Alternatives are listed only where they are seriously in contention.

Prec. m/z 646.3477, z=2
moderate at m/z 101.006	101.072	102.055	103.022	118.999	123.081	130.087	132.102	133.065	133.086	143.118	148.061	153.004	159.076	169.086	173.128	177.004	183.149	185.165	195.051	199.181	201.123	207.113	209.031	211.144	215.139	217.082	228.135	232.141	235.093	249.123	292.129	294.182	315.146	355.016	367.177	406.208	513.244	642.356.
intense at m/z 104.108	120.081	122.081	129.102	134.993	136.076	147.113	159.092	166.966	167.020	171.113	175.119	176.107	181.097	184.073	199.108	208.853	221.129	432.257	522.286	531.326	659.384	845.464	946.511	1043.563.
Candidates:
#1 FTPTWQVTVGR (99%)
Chemical formula: C60H90N16O16
Monoisotopic mass: 1290.6721 Da
Precursor mass error: +6.8 ppm
Bonds covered: 8 of 10
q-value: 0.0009
Ions assigned:
| m/z | ion |
|---|---|
| 101.072 | Imm-Q |
| 120.081 | Imm-F |
| 159.092 | Imm-W |
| 175.119 | y1 |
| 221.129 | a2 |
| 232.141 | y2 |
| 249.123 | b2 |
| 432.257 | y4 |
| 513.244 | PTWQ internal |
| 522.286 | y9 2+ |
| 531.326 | y5 |
| 642.356 | y6-NH3 |
| 659.384 | y6 |
| 845.464 | y7 |
| 946.511 | y8 |
| 1043.563 | y9 |

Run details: Source species: Macrostomum lignano. The sample: strain: DV1. Digestion was done with trypsin. Acquisition: HCD on Q Exactive.